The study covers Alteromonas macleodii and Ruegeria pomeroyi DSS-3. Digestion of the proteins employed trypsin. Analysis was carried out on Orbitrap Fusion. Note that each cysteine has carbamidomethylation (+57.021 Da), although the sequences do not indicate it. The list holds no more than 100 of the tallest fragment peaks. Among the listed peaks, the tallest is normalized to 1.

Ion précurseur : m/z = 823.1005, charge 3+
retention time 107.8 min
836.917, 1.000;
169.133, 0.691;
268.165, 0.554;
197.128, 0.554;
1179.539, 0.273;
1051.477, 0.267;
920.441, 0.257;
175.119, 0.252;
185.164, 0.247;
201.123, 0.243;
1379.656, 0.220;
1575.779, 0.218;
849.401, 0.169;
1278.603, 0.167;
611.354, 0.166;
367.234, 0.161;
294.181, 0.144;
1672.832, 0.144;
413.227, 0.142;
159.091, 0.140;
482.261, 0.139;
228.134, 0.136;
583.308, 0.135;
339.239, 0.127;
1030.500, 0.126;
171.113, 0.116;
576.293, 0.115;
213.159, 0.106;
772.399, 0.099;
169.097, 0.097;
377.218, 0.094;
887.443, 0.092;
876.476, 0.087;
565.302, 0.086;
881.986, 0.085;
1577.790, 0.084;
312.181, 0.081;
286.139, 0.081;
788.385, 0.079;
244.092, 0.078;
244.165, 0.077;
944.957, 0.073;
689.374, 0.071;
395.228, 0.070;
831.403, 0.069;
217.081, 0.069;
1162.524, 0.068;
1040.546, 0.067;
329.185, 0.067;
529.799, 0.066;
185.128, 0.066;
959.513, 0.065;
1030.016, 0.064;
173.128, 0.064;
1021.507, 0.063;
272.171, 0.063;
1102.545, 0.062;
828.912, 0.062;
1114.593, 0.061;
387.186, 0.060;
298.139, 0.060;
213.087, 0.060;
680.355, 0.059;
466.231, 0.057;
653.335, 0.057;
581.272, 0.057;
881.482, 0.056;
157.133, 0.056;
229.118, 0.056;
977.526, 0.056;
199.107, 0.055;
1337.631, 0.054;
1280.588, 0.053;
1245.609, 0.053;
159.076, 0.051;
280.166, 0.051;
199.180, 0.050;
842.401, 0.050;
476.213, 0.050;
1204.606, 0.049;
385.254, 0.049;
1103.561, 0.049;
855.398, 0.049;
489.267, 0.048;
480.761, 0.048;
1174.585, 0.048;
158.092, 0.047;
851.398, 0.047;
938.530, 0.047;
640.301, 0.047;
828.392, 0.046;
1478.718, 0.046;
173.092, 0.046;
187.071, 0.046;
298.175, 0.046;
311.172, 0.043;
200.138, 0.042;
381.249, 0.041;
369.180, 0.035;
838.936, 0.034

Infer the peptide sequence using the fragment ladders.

The precursor is at m/z 823.1005, its charge is 3+, and its neutral mass is 2466.280 Da.

y ladder as read from the C-terminus, with water plus a proton (19.018) as the base:
y1 175.119: +156.101 = R
y2 312.181: +137.062 = H
y3 413.227: +101.046 = T
y4 576.293: +163.066 = Y
y5 689.374: +113.081 = L/I
y6 849.401: +160.027 = C(+57.02)
y7 920.441: +71.040 = A
y8 1051.477: +131.036 = M
y9 1179.539: +128.062 = Q
y10 1278.603: +99.064 = V
y11 1379.656: +101.053 = T
y12 1478.718: +99.062 = V
y13 1575.779: +97.061 = P
y14 1672.832: +97.053 = P
From the final y ion to the whole peptide (MH+): 794.45 = a stretch of undetermined residues

Combined: {794.45}PPVTVQMACLYTHR. These steps give only the mass of each gap. Leu and Ile weigh the same, so both are written L.

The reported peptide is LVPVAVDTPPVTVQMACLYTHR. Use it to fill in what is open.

LVPVAVDT accounts for the 794.45 gap (calc. 794.454).
The peptide's calculated mass is 2466.276 Da.

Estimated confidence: 0.99
Fragment ions: 158.092 y1-NH3; 175.119 y1; 185.164 a2; 213.159 b2; 268.165 int. PVA; 280.166 int. PVT-H2O; 286.139 int. AVD; 294.181 int. PPV; 298.175 int. PVT; 312.181 y2; 367.234 int. VPVA; 387.186 int. AVDT; 395.228 int. TPPV; 413.227 y3; 482.261 int. PVAVD; 576.293 y4; 581.272 y9-H2O²⁺; 583.308 int. PVAVDT; 689.374 y5; 788.385 y13²⁺; 831.403 y6-H2O; 836.917 y14²⁺; 849.401 y6; 887.443 y15²⁺; 920.441 y7; 944.957 y16²⁺; 1021.507 y18-NH3²⁺; 1030.016 y18²⁺; 1051.477 y8; 1162.524 y9-NH3; 1179.539 y9; 1278.603 y10; 1379.656 y11; 1478.718 y12; 1575.779 y13; 1672.832 y14